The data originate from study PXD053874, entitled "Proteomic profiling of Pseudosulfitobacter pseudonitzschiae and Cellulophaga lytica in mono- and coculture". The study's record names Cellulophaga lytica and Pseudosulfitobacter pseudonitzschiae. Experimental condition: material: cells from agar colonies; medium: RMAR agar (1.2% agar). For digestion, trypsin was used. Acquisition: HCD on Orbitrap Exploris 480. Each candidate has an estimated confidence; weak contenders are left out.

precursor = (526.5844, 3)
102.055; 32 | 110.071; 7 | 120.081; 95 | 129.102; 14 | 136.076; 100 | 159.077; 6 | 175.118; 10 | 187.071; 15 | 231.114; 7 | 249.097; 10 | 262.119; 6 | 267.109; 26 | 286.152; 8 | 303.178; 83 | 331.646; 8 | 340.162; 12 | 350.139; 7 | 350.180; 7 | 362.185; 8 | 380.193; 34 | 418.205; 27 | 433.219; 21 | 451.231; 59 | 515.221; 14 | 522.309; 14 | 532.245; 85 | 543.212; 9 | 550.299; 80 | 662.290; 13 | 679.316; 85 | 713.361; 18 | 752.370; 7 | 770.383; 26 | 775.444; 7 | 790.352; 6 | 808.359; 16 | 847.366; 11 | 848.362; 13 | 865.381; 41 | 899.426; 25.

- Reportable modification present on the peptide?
  No, none to report.

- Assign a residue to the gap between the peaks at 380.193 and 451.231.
  The match is alanine (A): gap 71.038, residue mass 71.037.

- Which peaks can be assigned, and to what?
  y1 175.118, y2 303.178, y3 418.205, y4 532.245, y5 679.316, y5++ 340.162, y6 808.359, y7 865.381, b2 267.109, b3 380.193, b4 451.231, b5 550.299, b6 713.361, b7 770.383, b8 899.426, y2-NH3 286.152, y4-NH3 515.221, y5-NH3 662.290, y5-NH3++ 331.646, y6-H2O 790.352, y7-H2O 847.366, y7-NH3 848.362, b2-H2O 249.097, b3-H2O 362.185, b4-H2O 433.219, b7-H2O 752.370, a1 102.055, internal-GE-CO 159.077, internal-GE 187.071, internal-FN 262.119, Imm-H 110.071, Imm-F 120.081, Imm-Y 136.076

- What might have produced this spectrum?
  EHIAVYGEFNDQR
Confidence in the match: 0.99

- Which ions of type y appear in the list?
  y1, y2, y3, y4, y5, y6 and y7.